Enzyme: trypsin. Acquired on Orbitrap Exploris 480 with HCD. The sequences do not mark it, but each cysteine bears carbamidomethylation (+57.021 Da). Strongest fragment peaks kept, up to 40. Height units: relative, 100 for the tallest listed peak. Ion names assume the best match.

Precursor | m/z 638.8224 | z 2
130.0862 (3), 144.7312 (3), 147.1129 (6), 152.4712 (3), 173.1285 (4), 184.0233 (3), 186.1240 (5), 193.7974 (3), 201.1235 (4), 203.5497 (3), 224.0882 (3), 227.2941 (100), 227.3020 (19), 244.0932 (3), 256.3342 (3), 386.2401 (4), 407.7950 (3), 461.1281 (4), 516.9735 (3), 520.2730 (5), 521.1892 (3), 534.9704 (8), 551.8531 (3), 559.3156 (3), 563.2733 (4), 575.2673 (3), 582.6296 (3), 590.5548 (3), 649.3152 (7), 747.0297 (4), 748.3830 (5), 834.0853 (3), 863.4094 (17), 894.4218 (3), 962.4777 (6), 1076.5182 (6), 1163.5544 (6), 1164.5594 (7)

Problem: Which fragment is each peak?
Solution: 147.1129 = y1+, 520.2730 = y5+, 649.3152 = y6+, 748.3830 = y7+, 863.4094 = y8+, 962.4777 = y9+, 1076.5182 = y10+, 1163.5544 = y11+, 201.1235 = b2+, 130.0862 = y1-NH3+, 186.1240 = y2-H2O+, 173.1285 = a2+, 1164.5594 = y11+ iso1

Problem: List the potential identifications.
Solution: ISNVDVETQSGK (almost certain, 99%)

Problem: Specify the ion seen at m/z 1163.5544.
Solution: The ion observed at m/z 1163.5544 is y11+. It represents the last 11 residues (SNVDVETQSGK), charge 1+.